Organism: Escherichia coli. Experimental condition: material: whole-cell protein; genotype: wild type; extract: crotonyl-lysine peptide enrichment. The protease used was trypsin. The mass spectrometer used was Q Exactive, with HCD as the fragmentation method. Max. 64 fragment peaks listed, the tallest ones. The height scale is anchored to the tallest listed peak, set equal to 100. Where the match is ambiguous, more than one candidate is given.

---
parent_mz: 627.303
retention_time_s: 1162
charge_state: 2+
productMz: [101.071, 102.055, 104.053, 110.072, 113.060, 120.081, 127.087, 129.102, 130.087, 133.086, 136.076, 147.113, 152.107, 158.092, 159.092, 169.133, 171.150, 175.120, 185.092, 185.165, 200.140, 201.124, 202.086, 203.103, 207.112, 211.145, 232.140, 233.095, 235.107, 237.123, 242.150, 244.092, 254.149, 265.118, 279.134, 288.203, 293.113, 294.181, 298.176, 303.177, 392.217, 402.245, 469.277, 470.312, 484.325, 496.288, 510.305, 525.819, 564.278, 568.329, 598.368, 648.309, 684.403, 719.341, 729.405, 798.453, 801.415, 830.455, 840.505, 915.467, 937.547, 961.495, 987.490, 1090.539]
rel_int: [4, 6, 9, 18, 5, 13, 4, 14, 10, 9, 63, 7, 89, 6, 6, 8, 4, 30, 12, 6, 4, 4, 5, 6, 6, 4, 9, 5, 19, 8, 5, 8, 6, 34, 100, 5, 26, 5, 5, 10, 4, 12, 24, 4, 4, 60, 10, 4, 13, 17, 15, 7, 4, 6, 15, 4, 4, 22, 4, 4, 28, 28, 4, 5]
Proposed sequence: YEMTMK(+68.03)VAGR, 0.99
Matched intensity: 32%
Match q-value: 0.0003
Protein: Inorganic triphosphatase (ygiF, P30871)
Position in protein: 64-73
Neutral mass: 1252.591 Da
Order not fixed by the main ion series: none
Ions assigned: 102.055 imm(E), 104.053 imm(M), 136.076 imm(Y), 158.092 y1-NH3, 175.120 y1, 232.140 y2, 265.118 a2, 293.113 b2, 303.177 y3, 402.245 y4, 598.368 y5, 729.405 y6, 830.455 y7, 961.495 y8, 1090.539 y9